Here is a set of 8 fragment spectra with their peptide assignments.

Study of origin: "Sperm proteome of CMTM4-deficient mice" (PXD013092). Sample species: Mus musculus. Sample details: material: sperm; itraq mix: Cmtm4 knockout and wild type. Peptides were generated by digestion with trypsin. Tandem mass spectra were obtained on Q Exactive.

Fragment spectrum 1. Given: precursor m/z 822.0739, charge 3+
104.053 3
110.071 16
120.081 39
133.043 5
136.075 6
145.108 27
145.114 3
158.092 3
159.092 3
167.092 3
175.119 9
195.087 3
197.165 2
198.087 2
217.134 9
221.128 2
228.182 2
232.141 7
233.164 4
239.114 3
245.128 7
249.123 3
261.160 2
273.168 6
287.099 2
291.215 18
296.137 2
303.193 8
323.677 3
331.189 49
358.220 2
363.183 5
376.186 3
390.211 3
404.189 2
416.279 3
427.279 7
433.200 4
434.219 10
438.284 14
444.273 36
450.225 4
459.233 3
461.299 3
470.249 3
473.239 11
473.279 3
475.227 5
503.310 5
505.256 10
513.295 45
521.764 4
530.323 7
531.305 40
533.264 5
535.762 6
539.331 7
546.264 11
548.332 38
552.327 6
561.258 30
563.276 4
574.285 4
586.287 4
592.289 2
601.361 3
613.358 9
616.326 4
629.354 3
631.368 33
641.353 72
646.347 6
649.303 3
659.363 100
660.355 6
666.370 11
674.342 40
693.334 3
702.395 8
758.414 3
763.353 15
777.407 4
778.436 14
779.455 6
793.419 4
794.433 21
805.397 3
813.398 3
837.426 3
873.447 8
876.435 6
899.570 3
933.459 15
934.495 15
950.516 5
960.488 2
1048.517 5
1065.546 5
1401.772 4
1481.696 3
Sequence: [+144.1021]-QC[+57.0215]QIFLFTGC[+57.0215]N[+0.9840]GNLNNFK[+144.1021]
Assignment confidence: strong, 85%
Molecular formula: C103[13C]6H166N28[15N]2O31S2 | Monoisotopic mass: 2463.1919 Da | Precursor error: +3.2 ppm | Matched intensity: 24% | Backbone bonds with an ion: 12 of 17
Ions assigned: 291.215 (y1), 438.284 (y2), 552.327 (y3), 666.370 (y4), 779.455 (y5), 950.516 (y7), 1065.546 (y8), 273.168 (b1), 433.200 (b2), 561.258 (b3), 674.342 (b4), 934.495 (b6), 1048.517 (y8-NH3), 813.398 (y13-H2O++), 533.264 (a3), 646.347 (a4), 120.081 (imm. F), 133.043 (imm. C(cam)), 145.108 (whole tag)

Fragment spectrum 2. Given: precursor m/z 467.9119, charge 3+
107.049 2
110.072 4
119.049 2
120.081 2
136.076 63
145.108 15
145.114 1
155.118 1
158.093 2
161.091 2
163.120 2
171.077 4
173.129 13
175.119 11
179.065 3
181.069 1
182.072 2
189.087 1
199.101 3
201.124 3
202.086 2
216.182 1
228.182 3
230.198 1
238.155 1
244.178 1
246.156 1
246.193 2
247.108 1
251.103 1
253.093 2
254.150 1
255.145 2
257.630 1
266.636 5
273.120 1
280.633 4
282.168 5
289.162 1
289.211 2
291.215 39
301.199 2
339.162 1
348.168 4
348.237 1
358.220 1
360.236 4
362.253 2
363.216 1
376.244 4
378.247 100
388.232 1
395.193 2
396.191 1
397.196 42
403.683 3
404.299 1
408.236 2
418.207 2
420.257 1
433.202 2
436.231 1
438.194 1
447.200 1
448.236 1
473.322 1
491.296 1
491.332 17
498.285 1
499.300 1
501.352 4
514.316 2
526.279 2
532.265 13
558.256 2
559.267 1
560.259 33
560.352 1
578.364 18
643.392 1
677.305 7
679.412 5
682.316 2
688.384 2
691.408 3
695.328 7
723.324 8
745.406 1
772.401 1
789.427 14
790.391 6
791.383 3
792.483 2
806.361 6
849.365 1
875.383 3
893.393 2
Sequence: [+144.1021]-HN[+0.9840]YYTSISK[+144.1021]
Assignment confidence: very strong, 99%
Molecular formula: C58[13C]6H96N14[15N]2O19 | Monoisotopic mass: 1400.7180 Da | Precursor error: -2.9 ppm | Matched intensity: 73% | Backbone bonds with an ion: 8 of 8 | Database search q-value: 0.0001
Ions assigned: 291.215 (y1), 378.247 (y2), 491.332 (y3), 578.364 (y4), 679.412 (y5), 282.168 (b1), 397.196 (b2), 199.101 (b2++), 560.259 (b3), 280.633 (b3++), 723.324 (b4), 360.236 (y2-H2O), 473.322 (y3-H2O), 560.352 (y4-H2O), 806.361 (b5-H2O), 403.683 (b5-H2O++), 893.393 (b6-H2O), 447.200 (b6-H2O++), 532.265 (a3), 695.328 (a4), 161.091 (TS-CO internal), 171.077 (TS-H2O internal), 173.129 (SI-CO internal), 189.087 (TS internal), 201.124 (SI internal), 110.072 (imm. H), 136.076 (imm. Y), 145.108 (whole tag)

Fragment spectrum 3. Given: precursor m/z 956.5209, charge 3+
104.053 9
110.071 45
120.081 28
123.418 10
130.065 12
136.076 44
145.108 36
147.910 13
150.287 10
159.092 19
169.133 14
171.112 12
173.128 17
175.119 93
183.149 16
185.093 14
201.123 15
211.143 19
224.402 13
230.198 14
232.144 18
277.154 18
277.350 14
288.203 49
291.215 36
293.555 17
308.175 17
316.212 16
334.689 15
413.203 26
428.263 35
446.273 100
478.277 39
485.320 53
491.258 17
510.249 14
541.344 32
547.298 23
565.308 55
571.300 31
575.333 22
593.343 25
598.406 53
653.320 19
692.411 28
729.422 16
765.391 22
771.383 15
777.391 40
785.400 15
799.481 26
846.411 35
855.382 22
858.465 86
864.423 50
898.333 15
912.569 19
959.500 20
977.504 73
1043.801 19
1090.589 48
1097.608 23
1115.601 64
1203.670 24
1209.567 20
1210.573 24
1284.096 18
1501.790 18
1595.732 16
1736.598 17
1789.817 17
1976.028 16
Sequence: [+144.1021]-YGISPDSIILYGQSIGTVPTVDLASR at M+1
Assignment confidence: strong, 85%
Other candidates: [+144.1021]-YGISPDSIILYGQ[+0.9840]SIGTVPTVDLASR (very weak, 5%)
Molecular formula: C126[13C]3H208N31[15N]O41 | Monoisotopic mass: 2865.5246 Da | Matched intensity: 50% | Backbone bonds with an ion: 12 of 25 | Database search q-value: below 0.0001
Ions assigned under the best match: 175.119 (y1), 446.273 (y4), 858.465 (y8), 1115.601 (y11), 308.175 (b1), 478.277 (b3), 565.308 (b4), 777.391 (b6), 864.423 (b7), 977.504 (b8), 1090.589 (b9), 1203.670 (b10), 428.263 (y4-H2O), 1097.608 (y11-H2O), 547.298 (b4-H2O), 846.411 (b7-H2O), 959.500 (b8-H2O), 171.112 (GI internal), 173.128 (IS-CO internal), 185.093 (SP internal), 201.123 (IS internal), 277.154 (LY internal), 413.203 (ISPD internal), 136.076 (imm. Y), 145.108 (whole tag)

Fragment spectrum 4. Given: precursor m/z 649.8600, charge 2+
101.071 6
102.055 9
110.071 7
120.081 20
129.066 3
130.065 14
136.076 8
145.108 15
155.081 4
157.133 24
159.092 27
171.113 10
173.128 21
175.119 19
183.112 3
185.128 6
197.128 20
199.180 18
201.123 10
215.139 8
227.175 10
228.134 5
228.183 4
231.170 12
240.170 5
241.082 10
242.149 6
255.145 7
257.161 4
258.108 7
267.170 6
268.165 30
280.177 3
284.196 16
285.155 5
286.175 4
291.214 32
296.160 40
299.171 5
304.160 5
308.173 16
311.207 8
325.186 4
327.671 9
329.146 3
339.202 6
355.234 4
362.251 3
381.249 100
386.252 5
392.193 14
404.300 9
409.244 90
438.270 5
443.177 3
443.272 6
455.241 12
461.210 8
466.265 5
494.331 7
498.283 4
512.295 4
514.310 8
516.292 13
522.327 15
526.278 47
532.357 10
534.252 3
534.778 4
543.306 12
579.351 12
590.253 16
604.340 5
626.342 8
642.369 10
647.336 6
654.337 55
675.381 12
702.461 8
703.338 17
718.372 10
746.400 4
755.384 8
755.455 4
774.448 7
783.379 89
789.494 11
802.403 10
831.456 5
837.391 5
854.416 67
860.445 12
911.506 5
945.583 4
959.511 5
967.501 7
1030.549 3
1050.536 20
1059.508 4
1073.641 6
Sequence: [+144.1021]-YFAQEALTVL
Assignment confidence: very strong, 99%
Molecular formula: C59[13C]3H95N12[15N]O17 | Monoisotopic mass: 1297.7040 Da | Precursor error: +1.1 ppm | Matched intensity: 33% | Backbone bonds with an ion: 8 of 9 | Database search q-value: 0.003 | Termini: one end was not made by the enzyme
Ions assigned: 231.170 (y2), 308.173 (b1), 455.241 (b2), 526.278 (b3), 654.337 (b4), 783.379 (b5), 854.416 (b6), 967.501 (b7), 837.391 (b6-NH3), 1050.536 (b8-H2O), 280.177 (a1), 498.283 (a3), 626.342 (a4), 755.384 (a5), 268.165 (ALT-H2O internal), 286.175 (ALT internal), 329.146 (AQE internal), 101.071 (imm. Q), 102.055 (imm. E), 120.081 (imm. F), 136.076 (imm. Y), 145.108 (whole tag)

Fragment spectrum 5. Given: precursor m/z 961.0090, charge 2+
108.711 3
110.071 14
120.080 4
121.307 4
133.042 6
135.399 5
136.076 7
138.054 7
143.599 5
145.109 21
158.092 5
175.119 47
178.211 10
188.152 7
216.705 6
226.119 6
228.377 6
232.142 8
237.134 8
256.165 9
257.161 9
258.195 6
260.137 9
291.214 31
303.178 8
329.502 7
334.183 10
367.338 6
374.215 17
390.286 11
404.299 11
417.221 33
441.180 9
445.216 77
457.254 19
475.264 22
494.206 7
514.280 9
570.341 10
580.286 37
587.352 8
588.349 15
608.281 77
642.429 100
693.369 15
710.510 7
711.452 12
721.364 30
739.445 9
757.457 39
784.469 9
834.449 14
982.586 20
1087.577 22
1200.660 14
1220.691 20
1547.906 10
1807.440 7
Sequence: [+144.1021]-DGQYLLTGGDN[+0.9840]GVVIVR
Assignment confidence: very strong, 99%
Molecular formula: C81[13C]3H137N22[15N]O28 | Monoisotopic mass: 1920.0074 Da | Precursor error: -2.1 ppm | Matched intensity: 60% | Backbone bonds with an ion: 8 of 16 | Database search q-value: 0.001
Ions assigned: 175.119 (y1), 642.429 (y6), 757.457 (y7), 1087.577 (y11), 1200.660 (y12), 260.137 (b1), 445.216 (b3), 608.281 (b4), 721.364 (b5), 834.449 (b6), 158.092 (y1-NH3), 257.161 (y2-NH3), 232.142 (a1), 417.221 (a3), 580.286 (a4), 693.369 (a5), 256.165 (GVV internal), 136.076 (imm. Y), 145.109 (whole tag)

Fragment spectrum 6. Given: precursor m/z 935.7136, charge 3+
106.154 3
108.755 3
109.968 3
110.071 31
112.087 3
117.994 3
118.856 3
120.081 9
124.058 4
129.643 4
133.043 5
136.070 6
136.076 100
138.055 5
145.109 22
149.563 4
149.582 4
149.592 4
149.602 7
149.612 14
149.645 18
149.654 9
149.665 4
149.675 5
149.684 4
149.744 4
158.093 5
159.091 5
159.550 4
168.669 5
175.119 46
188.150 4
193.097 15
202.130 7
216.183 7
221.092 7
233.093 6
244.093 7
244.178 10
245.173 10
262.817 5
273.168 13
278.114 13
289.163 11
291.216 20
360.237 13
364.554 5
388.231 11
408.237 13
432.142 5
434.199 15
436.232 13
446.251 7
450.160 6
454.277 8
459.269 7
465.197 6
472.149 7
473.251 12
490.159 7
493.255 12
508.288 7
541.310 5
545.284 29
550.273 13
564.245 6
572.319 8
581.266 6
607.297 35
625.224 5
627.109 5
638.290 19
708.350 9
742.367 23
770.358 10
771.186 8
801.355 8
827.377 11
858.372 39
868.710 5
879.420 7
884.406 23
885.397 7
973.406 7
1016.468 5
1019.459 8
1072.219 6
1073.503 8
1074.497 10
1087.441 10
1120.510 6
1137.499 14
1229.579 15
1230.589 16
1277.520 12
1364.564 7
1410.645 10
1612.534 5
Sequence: [+144.1021]-GAYGGGYGGYDDYGGYNDGYGFGSDR at M+1
Assignment confidence: very strong, 99%
Molecular formula: C121[13C]3H158N31[15N]O44 | Monoisotopic mass: 2803.1181 Da | Matched intensity: 51% | Backbone bonds with an ion: 19 of 25 | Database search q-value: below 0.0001
Ions assigned: 175.119 (y1), 434.199 (y4), 581.266 (y5), 638.290 (y6), 801.355 (y7), 858.372 (y8), 973.406 (y9), 1087.441 (y10), 1364.564 (y13), 202.130 (b1), 273.168 (b2), 436.232 (b3), 493.255 (b4), 550.273 (b5), 607.297 (b6), 770.358 (b7), 827.377 (b8), 884.406 (b9), 1277.520 (b12), 158.093 (y1-NH3), 564.245 (y5-NH3), 245.173 (a2), 408.237 (a3), 742.367 (a7), 193.097 (YG-CO internal), 221.092 (YG internal), 278.114 (YN internal), 450.160 (GYND internal), 112.087 (imm. R-NH3), 120.081 (imm. F), 136.076 (imm. Y), 145.109 (whole tag)

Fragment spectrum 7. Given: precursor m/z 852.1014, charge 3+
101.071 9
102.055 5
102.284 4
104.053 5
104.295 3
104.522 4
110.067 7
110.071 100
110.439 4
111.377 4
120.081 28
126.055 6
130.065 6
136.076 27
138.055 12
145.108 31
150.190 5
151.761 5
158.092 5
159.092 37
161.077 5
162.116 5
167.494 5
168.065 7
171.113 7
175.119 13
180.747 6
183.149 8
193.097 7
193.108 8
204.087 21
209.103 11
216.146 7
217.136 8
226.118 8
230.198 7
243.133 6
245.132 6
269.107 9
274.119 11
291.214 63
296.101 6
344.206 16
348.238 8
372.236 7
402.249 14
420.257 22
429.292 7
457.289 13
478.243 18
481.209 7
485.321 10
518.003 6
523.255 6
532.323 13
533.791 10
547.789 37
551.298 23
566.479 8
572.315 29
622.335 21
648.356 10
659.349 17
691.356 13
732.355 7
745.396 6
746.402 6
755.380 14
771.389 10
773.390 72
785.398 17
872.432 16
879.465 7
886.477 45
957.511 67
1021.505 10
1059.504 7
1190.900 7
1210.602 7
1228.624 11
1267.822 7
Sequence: [+144.1021]-AQIDSNIAHMVGLWSYAMEK[+144.1021] at M+2
Assignment confidence: very strong, 99%
Molecular formula: C108[13C]6H178N28[15N]2O32S2 | Monoisotopic mass: 2551.2807 Da | Matched intensity: 68% | Backbone bonds with an ion: 17 of 19 | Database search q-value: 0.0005
Ions assigned: 291.214 (y1), 420.257 (y2), 551.298 (y3), 622.335 (y4), 785.398 (y5), 872.432 (y6), 1228.624 (y9), 216.146 (b1), 344.206 (b2), 457.289 (b3), 572.315 (b4), 659.349 (b5), 773.390 (b6), 886.477 (b7), 957.511 (b8), 547.789 (b9++), 691.356 (b12++), 402.249 (y2-H2O), 1210.602 (y9-H2O), 755.380 (b6-H2O), 429.292 (a3), 745.396 (a6), 171.113 (GL internal), 209.103 (AH internal), 269.107 (HM internal), 274.119 (WS internal), 101.071 (imm. Q), 102.055 (imm. E), 104.053 (imm. M), 110.071 (imm. H), 136.076 (imm. Y), 159.092 (imm. W), 145.108 (whole tag), 746.402 (a6 isotope)

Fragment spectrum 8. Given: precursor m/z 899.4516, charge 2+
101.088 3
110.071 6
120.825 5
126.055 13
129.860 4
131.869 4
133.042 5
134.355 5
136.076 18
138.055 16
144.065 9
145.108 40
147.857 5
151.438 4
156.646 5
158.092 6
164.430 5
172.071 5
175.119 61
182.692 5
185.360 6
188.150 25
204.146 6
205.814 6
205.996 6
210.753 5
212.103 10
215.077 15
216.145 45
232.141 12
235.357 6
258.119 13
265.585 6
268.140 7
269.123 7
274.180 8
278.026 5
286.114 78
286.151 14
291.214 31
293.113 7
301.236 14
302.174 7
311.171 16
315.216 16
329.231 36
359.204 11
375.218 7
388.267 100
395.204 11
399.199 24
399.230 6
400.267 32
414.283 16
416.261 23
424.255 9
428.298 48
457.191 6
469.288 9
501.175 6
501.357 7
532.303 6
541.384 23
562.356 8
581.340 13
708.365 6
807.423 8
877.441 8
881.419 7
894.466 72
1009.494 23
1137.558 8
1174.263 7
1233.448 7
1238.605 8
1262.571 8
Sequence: [+144.1021]-ALAC[+57.0215]TQN[+0.9840]SVYEIQR
Assignment confidence: very strong, 99%
Molecular formula: C73[13C]3H124N21[15N]O26S | Monoisotopic mass: 1796.8849 Da | Precursor error: +2.1 ppm | Matched intensity: 39% | Backbone bonds with an ion: 10 of 13 | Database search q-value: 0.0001
Ions assigned: 175.119 (y1), 416.261 (y3), 708.365 (y5), 894.466 (y7), 1009.494 (y8), 1137.558 (y9), 1238.605 (y10), 216.145 (b1), 329.231 (b2), 400.267 (b3), 158.092 (y1-NH3), 286.151 (y2-NH3), 399.230 (y3-NH3), 877.441 (y7-NH3), 188.150 (a1), 301.236 (a2), 133.042 (imm. C(cam)), 136.076 (imm. Y), 145.108 (whole tag)